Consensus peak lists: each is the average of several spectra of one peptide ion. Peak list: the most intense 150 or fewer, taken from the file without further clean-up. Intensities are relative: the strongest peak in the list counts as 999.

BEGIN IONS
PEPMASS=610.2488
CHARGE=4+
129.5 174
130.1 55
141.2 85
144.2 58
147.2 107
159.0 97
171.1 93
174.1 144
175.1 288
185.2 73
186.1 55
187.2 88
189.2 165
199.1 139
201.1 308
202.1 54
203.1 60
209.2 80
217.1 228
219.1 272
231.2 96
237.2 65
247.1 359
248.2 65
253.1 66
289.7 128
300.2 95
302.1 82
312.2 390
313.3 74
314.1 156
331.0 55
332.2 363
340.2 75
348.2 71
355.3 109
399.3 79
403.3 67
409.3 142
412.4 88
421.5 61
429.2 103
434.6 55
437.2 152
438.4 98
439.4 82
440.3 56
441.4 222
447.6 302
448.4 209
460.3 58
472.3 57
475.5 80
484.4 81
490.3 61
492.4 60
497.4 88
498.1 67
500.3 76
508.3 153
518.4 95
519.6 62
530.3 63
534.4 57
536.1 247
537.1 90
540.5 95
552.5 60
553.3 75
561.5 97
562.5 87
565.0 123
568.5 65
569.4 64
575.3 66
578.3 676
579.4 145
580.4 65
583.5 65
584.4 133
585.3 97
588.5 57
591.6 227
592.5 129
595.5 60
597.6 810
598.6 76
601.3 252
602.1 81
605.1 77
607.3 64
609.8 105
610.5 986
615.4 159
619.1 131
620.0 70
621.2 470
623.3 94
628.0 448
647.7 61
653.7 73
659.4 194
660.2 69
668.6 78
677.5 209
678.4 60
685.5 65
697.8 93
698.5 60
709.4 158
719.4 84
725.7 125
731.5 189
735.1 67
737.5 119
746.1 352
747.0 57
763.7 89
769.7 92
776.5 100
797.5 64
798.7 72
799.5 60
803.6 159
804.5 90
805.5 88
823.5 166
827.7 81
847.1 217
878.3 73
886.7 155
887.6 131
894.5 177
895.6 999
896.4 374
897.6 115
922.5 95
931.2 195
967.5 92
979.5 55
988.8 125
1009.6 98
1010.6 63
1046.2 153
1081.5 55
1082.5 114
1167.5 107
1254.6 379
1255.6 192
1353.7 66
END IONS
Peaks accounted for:
y1 +R 175.1
y2 +H 312.2
y3 +E 441.4
y4 +H 578.3
y5 +M 709.4
y5++ 355.3
y6 +N 823.5
y6++ 412.4
y7 +A 894.5
y8 +D 1009.6
y10 +GT 1167.5
y11 +S 1254.6
y11++ 628.0
y12 +V 1353.7
y12++ 677.5
y13++ +H 746.1
y14++ +D 803.6
y15++ +S 847.1
y16++ +P 895.6
y16+++ 597.6
y17+++ +A 621.2
y18++ +D 988.8
y19++ +D 1046.2
b2 +MD 247.1
b3 +T 348.2
a2 219.1
y4++ or b5++ 289.7
y17++ or b18++ 931.2
y4 iso1 579.4
y8 iso1 1010.6
y11 iso1 1255.6
Candidate: MDTDDAPSDHVSGTDANMHEHR
Chance of being right: 99%
Modified residues: none
Chemical formula: C95H144N32O40S2
Monoisotopic mass: 2436.9659 Da
Intensity explained: 39%
Bond coverage: 19 of 21
Order taken from the database: M1-D2, G13-T14

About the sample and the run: The material is from Zea mays. Fragmentation = HCD. Fragment tolerance: 0.5 m/z.